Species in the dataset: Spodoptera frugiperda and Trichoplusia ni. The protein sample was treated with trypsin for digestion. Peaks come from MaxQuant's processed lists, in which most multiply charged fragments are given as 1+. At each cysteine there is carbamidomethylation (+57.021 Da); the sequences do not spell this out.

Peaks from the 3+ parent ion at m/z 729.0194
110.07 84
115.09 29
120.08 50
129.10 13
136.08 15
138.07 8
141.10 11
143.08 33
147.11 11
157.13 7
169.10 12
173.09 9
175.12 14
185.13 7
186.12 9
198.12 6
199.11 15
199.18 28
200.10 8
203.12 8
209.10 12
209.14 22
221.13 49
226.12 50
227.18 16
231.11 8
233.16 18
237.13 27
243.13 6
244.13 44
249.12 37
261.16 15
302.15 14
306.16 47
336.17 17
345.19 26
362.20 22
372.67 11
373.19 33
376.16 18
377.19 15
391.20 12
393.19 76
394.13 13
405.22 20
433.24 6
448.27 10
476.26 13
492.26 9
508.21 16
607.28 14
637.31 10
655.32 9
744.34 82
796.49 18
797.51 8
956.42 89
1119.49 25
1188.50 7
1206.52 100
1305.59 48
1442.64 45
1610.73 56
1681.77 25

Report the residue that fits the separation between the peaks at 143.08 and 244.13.
The two peaks differ by 101.05; this matches threonine (T), residue mass 101.05.

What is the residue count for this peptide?
19 residues in total.

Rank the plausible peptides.
AATFIAPAHVSYPDHVDW(diox)R [high]

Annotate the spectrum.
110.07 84 immonium H
115.09 29 a2
120.08 50 immonium F
129.10 13 ?
136.08 15 immonium Y
138.07 8 ?
141.10 11 int AP-CO
143.08 33 b2
147.11 11 ?
157.13 7 int IA-CO
169.10 12 int AP
173.09 9 int AT
175.12 14 y1
185.13 7 int IA
186.12 9 ?
198.12 6 ?
199.11 15 ?
199.18 28 ?
200.10 8 ?
203.12 8 ?
209.10 12 int AH
209.14 22 int HV-CO
221.13 49 int TF-CO
226.12 50 b3-H2O
227.18 16 ?
231.11 8 int TF-H2O
233.16 18 int FI-CO
237.13 27 int HV
243.13 6 ?
244.13 44 b3
249.12 37 int TF
261.16 15 int FI
302.15 14 ?
306.16 47 int PAH
336.17 17 ?
345.19 26 ?
362.20 22 int TFI
372.67 11 y5 2+
373.19 33 b4-H2O
376.16 18 y2-NH3
377.19 15 int APAH
391.20 12 b4
393.19 76 y2
394.13 13 ?
405.22 20 int PAHV
433.24 6 int ATFI
448.27 10 ?
476.26 13 ?
492.26 9 int PAHVS
508.21 16 y3
607.28 14 y4
637.31 10 ?
655.32 9 int PAHVSY
744.34 82 y5
796.49 18 ?
797.51 8 ?
956.42 89 y7
1119.49 25 y8
1188.50 7 y9-H2O
1206.52 100 y9
1305.59 48 y10
1442.64 45 y11
1610.73 56 y13
1681.77 25 y14

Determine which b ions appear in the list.
b2, b3 and b4.

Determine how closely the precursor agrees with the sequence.
Against the calculated m/z of 729.0202, the error is -1.1 ppm.

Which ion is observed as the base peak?
The signal at m/z 1206.52 is annotated y9: the last 9 residues (SYPDHVDWR), charge 1+.

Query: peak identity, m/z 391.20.
Ion: b4. m/z: 391.20. Corresponds to the first 4 residues (AATF), charge 1+.